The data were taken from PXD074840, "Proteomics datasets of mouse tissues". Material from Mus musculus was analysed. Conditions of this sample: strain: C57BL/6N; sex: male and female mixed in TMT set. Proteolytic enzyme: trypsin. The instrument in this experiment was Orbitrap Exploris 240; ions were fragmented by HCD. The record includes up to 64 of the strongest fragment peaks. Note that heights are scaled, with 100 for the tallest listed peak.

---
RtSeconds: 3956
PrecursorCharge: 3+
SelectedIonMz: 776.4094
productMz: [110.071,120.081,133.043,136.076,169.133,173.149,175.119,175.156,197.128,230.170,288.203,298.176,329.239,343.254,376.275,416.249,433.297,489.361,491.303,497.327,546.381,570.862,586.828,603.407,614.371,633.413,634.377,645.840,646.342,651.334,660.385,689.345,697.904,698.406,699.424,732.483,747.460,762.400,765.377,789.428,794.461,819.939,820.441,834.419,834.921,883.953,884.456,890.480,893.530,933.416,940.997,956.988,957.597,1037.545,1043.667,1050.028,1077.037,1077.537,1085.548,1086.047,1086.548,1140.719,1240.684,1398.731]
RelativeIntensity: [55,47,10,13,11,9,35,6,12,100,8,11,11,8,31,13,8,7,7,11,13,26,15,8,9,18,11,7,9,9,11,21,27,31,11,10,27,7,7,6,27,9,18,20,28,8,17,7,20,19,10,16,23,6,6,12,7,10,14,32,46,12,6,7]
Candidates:
1. [TMT6plex]-WGTDEDK[TMT6plex]FTEVLC[Carbamidomethyl]LR - 99%
Chemical formula: C98[13C]8H165N23[15N]2O31S; Theoretical neutral mass: 2326.2033 Da; Matched intensity: 41%; Cleavages seen: 10 of 14; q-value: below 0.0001; Taxon: Mus musculus; Precursor neutral mass: 2326.206 Da
Ions assigned: imm. F (120.081), imm. C(cam) (133.043), y1 (175.119), cleaved tag (230.170), y2 (288.203), b1 (416.249), b7^2 (645.840), b7^2+i (646.342), y5 (660.385), b4 (689.345), y9^2 (697.904), y9^2+i (698.406), y6 (789.428), y11^2 (819.939), b10^2 (834.419), b10^2+i (834.921), b11^2 (883.953), b11^2+i (884.456), y7 (890.480), b6 (933.416), y8 (1037.545)